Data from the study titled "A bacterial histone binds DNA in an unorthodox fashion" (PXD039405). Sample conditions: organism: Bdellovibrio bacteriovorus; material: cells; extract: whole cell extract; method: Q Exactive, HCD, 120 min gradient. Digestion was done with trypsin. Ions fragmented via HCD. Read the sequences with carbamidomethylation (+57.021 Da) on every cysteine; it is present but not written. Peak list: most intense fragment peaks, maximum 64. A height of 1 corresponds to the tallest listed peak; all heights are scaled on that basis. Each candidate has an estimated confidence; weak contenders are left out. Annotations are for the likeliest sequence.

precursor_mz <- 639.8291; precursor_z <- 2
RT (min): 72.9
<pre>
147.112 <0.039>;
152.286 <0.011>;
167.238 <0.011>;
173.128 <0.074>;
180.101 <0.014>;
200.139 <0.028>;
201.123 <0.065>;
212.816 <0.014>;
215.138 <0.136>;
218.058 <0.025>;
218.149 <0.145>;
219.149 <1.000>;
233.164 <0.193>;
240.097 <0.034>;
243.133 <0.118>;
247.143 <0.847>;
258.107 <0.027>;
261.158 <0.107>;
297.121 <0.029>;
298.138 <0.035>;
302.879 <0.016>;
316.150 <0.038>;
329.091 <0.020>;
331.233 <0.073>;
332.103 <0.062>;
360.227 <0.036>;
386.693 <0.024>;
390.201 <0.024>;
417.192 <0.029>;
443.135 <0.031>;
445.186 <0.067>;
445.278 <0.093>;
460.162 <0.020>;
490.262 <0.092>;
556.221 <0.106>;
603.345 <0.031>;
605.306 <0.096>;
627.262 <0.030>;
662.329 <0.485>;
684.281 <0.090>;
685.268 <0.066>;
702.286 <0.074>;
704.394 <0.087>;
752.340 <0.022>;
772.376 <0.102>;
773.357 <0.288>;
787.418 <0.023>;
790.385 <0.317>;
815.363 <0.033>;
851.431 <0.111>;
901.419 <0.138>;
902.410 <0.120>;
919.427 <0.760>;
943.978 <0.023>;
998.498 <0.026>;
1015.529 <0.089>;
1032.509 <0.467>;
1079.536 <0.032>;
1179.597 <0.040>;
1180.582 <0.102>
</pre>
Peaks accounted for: 147.112 is y(1) | 200.139 is y(2)-H2O | 201.123 is y(2)-NH3 | 215.138 is internal IE-CO | 218.058 is internal GC | 218.149 is y(2) | 219.149 is a(2) | 233.164 is internal FI-CO | 240.097 is internal EQ-H2O | 243.133 is internal IE | 247.143 is b(2) | 258.107 is internal EQ | 261.158 is internal FI | 331.233 is y(3) | 332.103 is internal GCN | 360.227 is b(3) | 390.201 is internal FIE | 445.186 is internal GCNI | 445.278 is y(4) | 460.162 is internal QGCN | 605.306 is y(5) | 662.329 is y(6) | 773.357 is y(7)-NH3 | 790.385 is y(7) | 901.419 is y(8)-H2O | 919.427 is y(8) | 1032.509 is y(9)
Putative IDs: {"VFIEQGCNIAK": "99%"}
Molecular formula: C56H91N15O17S; Calculated mass: 1277.6438 Da; Precursor error: -0.1 ppm; Explained intensity: 78%; Cleavages seen: 9 of 10; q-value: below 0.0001; Species: Bdellovibrio bacteriovorus; Stretches of unproven order: V1-F2